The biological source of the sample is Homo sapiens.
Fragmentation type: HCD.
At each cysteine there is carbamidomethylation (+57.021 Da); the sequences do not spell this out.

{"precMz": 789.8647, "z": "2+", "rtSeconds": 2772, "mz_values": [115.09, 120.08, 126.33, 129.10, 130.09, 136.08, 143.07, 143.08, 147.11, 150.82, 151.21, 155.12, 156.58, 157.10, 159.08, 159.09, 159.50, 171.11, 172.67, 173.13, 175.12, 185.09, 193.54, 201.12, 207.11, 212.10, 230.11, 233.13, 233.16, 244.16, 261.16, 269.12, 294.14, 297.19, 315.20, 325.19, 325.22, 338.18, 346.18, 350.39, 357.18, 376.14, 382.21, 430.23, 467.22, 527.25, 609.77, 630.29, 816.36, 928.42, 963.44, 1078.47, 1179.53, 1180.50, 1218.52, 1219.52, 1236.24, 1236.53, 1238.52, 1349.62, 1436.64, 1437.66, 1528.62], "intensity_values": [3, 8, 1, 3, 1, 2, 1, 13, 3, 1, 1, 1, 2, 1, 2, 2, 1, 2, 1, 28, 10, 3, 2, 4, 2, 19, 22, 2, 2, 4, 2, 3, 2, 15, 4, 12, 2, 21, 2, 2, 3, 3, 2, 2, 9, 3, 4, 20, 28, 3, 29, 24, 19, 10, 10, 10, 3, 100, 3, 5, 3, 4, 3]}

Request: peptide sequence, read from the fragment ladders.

The neutral mass of the precursor (m/z 789.8647, 2+) is 1577.715 Da.

y-ion series, C-terminus onward, starting at 19.018 (water plus a proton):
y1 175.12: +156.10 = R
y2 338.18: +163.06 = Y
y3 467.22: +129.04 = E
y4 630.29: +163.07 = Y
y5 816.36: +186.07 = W
y6 963.44: +147.08 = F
y7 1078.47: +115.03 = D
y8 1179.53: +101.06 = T
y10 1349.62: +170.09 = a gap that could be A + V, or G + L/I
y11 1436.64: +87.02 = S
End of the y ladder to MH+: 142.08 = maybe A + A

In the b series, reading runs from the N-terminus and begins at a proton (1.007):
b2 143.08: +142.07 = maybe A + A
b3 230.11: +87.03 = S

Partial sequence: <142.07>S<170.09>TDFWYEYR.

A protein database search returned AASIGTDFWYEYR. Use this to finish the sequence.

Gap 142.07 -> AA (142.074)
Gap 170.09 -> IG (170.106)
Its calculated mass is 1577.715 Da, and the precursor gives 1577.715.

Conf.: 0.99
Labelled peaks: 115.09 -> a2, 120.08 -> immonium F, 136.08 -> immonium Y, 143.08 -> b2, 159.08 -> internal AS, 159.09 -> immonium W, 171.11 -> internal IG, 173.13 -> internal SI-28, 175.12 -> y1, 201.12 -> internal SI, 212.10 -> b3-18, 230.11 -> b3, 325.19 -> b4-18, 338.18 -> y2, 382.21 -> b5-18, 467.22 -> y3, 609.77 -> y9-18^2+, 630.29 -> y4, 816.36 -> y5, 963.44 -> y6, 1078.47 -> y7, 1179.53 -> y8, 1218.52 -> y9-18, 1219.52 -> y9-17, 1236.53 -> y9, 1349.62 -> y10, 1436.64 -> y11